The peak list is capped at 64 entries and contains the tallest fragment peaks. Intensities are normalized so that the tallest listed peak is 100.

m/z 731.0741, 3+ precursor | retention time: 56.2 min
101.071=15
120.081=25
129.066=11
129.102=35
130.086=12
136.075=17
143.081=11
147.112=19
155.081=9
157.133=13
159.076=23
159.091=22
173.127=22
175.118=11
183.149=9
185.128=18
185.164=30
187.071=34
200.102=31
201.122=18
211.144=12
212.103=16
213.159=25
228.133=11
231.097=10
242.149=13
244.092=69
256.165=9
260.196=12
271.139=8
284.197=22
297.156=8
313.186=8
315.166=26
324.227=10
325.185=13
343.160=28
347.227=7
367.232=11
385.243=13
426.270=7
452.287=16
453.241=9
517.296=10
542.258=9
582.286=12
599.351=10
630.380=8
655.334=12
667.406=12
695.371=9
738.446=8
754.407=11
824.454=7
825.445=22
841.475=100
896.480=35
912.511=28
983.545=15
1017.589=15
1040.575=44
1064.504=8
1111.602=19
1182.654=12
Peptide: DAGVQALVAALAAGAAPNLQELK [0.99]
Formula: C96H163N27O31; Theoretical neutral mass: 2190.2008 Da; Precursor mass error: -0.2 ppm; Matched intensity: 76%; Bond coverage: 18 of 22; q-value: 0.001; Precursor neutral mass: 2190.200 Da; Stretches of unproven order: D1-A2, Q5-A6, P17-N18, Q20-E21
Peak identities:
147.112	y1
260.196	y2
517.296	y4
630.380	y5
841.475	y7
912.511	y8
983.545	y9
1040.575	y10
1111.602	y11
1182.654	y12
187.071	b2
244.092	b3
343.160	b4
542.258	b6
655.334	b7
754.407	b8
825.445	b9
896.480	b10
129.102	y1-H2O
130.086	y1-NH3
824.454	y7-NH3
159.076	a2
315.166	a4
129.066	int AG
143.081	int AA
157.133	int AL-CO
185.128	int AL
185.164	int LV-CO
200.102	int QA
212.103	int PN
213.159	int LV
228.133	int VQ
242.149	int LQ
256.165	int AAL
271.139	int AAGA
284.197	int ALV
297.156	int GAAP
313.186	int QAL
325.185	int PNL
453.241	int PNLQ
582.286	int PNLQE
695.371	int PNLQEL
101.071	Q immonium

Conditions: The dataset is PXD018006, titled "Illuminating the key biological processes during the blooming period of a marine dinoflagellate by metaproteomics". Origin (species): Prorocentrum donghaiense. Experimental condition: material: cells (field phytoplankton); setting: coastal sea, dinoflagellate bloom area; extract: tryptic peptides, high-pH reversed-phase fraction. For digestion, trypsin was used. Fragment spectra were generated by HCD and measured on Q Exactive HF.